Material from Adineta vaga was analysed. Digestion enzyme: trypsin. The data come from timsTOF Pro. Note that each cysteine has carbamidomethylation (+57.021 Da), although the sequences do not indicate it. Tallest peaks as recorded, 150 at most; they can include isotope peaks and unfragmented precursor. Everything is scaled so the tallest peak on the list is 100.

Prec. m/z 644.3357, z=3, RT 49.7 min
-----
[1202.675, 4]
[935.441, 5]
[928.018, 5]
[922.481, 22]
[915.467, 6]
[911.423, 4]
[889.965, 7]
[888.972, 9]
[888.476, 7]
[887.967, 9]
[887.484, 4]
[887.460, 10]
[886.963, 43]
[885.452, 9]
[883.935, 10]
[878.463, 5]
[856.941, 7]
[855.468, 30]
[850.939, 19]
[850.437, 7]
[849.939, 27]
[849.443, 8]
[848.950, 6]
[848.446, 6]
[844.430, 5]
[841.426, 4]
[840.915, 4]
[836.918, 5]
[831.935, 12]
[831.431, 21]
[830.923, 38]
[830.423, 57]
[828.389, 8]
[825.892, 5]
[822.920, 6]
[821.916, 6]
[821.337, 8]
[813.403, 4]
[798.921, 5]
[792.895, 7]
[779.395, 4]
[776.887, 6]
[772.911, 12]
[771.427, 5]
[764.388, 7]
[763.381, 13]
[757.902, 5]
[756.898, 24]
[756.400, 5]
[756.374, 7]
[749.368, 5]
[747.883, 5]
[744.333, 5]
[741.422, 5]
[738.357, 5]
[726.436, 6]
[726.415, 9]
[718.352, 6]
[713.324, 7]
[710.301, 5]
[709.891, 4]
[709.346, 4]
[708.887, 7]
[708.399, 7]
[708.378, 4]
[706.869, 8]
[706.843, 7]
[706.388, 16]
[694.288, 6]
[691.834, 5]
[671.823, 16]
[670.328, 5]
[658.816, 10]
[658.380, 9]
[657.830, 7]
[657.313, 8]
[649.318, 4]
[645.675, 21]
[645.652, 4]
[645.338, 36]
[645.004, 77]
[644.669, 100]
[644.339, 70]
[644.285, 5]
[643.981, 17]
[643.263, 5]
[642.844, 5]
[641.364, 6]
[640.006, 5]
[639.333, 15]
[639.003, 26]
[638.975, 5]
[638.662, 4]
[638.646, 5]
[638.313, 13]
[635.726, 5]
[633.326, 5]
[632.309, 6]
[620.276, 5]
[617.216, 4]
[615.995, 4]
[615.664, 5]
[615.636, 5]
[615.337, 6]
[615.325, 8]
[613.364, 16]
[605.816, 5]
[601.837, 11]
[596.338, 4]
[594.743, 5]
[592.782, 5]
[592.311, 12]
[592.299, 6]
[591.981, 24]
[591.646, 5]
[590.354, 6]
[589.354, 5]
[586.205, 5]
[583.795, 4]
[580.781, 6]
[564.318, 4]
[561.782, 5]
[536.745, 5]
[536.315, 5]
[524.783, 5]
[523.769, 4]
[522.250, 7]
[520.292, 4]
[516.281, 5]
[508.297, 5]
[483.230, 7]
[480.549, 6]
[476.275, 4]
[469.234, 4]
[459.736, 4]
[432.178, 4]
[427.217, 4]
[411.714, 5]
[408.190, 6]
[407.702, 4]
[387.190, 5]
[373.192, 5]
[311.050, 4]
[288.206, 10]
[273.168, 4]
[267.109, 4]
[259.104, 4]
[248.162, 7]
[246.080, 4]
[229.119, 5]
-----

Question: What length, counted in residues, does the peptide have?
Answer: Number of residues: 16.

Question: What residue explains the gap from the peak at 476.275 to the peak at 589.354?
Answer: Taking the difference yields 113.079, in agreement with leucine or isoleucine (L/I), residue mass 113.084.

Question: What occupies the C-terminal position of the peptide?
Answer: Lysine, i.e. K.

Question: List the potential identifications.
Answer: SAIDEYREQIHIEVTK - high, 99%

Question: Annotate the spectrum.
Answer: 248.162 -> y2, 476.275 -> y4, 589.354 -> y5, 726.415 -> y6, 708.399 -> y11²⁺, 772.911 -> y12²⁺, 830.423 -> y13²⁺, 886.963 -> y14²⁺, 591.646 -> y14³⁺, 922.481 -> y15²⁺, 615.325 -> y15³⁺, 387.190 -> b4, 671.823 -> b11²⁺, 792.895 -> b13²⁺, 821.916 -> y13-NH3²⁺, 878.463 -> y14-NH3²⁺, 883.935 -> b15-H2O²⁺, 638.662 -> parent-NH3³⁺, 644.339 -> parent³⁺, 615.664 -> y15³⁺ M+1, 615.995 -> y15³⁺ M+2, 644.669 -> parent³⁺ M+1, 645.004 -> parent³⁺ M+2, 645.338 -> parent³⁺ M+3, 830.923 -> y13²⁺ M+1, 831.431 -> y13²⁺ M+2, 831.935 -> y13²⁺ M+3, 887.460 -> y14²⁺ M+1, 887.967 -> y14²⁺ M+2, 888.476 -> y14²⁺ M+3